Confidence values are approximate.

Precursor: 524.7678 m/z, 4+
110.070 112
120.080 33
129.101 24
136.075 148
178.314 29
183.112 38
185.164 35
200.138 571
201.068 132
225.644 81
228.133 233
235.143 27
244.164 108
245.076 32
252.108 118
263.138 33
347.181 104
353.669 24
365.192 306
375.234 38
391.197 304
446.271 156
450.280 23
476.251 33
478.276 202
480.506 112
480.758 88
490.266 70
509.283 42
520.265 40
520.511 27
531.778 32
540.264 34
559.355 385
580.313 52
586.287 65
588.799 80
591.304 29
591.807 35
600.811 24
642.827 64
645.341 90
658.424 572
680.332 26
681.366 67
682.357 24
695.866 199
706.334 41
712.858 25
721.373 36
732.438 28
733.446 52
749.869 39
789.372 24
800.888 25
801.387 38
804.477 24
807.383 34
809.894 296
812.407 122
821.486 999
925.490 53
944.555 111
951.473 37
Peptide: HNLLC[Nethylmaleimide]TLNHLMTAQHPK (confidence 50%) / HNLIC[Nethylmaleimide]TLNHIMTAQHPK (confidence 50%)
I/L variants: identical fragment masses.
Matched peaks under the best match: 110.070 is Imm-H, 129.101 is y1-H2O, 244.164 is y2, 252.108 is b2, 347.181 is b3-H2O, 353.669 is b5(2+), 365.192 is b3, 391.197 is b9(3+), 450.280 is a4, 478.276 is b4, 509.283 is y4, 520.265 is precursor-H2O(4+), 520.511 is precursor-NH3(4+), 531.778 is y9(2+), 540.264 is y13(3+), 586.287 is b9(2+), 588.799 is y10(2+), 642.827 is b10(2+), 645.341 is y11(2+), 681.366 is y6, 695.866 is y12(2+), 706.334 is b5, 749.869 is b12-H2O(2+), 789.372 is b6-H2O, 800.888 is y13-H2O(2+), 801.387 is y13-NH3(2+), 807.383 is b6, 809.894 is y13(2+), 812.407 is y7, 925.490 is y8
Probable co-eluting peptide: NLYVIAVTR, 2+, precursor 524.81. Ions: 228.133 is b2, 375.234 is y3, 446.271 is y4, 490.266 is b4, 559.355 is y5, 658.424 is y6, 821.486 is y7

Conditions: Species in the dataset: Yarrowia lipolytica and Rhodotorula toruloides. The digestion used trypsin. The spectra were recorded with HCD fragmentation.